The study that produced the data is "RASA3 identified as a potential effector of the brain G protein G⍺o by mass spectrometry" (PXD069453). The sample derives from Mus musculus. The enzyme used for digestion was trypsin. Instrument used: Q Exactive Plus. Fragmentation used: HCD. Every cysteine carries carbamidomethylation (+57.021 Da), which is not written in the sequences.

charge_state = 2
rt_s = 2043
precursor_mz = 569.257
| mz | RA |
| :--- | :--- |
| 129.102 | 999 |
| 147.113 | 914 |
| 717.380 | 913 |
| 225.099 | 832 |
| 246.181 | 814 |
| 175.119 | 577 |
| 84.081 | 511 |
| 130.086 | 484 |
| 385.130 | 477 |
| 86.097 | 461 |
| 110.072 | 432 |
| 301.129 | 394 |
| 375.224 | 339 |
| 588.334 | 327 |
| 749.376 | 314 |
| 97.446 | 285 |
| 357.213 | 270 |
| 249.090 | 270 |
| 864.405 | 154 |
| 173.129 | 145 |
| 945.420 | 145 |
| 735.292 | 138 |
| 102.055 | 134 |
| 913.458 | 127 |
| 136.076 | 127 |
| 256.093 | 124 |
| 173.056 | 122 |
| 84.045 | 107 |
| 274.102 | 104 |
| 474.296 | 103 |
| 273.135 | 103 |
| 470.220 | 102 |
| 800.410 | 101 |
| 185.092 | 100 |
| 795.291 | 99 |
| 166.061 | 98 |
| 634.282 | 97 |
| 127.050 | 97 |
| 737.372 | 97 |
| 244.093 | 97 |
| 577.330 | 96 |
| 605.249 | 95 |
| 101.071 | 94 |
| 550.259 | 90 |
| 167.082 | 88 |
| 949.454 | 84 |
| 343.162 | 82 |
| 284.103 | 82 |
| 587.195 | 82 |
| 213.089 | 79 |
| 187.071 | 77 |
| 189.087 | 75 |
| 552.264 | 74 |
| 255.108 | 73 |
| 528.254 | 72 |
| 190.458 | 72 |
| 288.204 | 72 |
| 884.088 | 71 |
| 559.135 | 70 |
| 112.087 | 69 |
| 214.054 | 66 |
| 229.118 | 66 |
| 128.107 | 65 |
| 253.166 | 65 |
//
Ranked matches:
1) GDTM[Oxidation]ENVEVK (very strong, 99%)
Mods: oxidation on M4 | Molecular formula: C45H76N12O20S | Explained intensity: 47% | Bond coverage: 8 of 9 | Protein match: Neurabin-1 (Ppp1r9a, H3BJD6) | Position in protein: 848-857 | Taxon: Mus musculus | Residues whose order the peaks leave open: G1-D2
Assigned peaks:
mz,ion
129.102,y1-18
147.113,y1
717.380,y6
246.181,y2
84.081,imm. K-17
130.086,y1-17
375.224,y3
588.334,y5
357.213,y3-18
864.405,y7
102.055,imm. E
256.093,b3-18
173.056,b2
84.045,imm. E-18
274.102,b3
474.296,y4
800.410,y7-64
343.162,ENV internal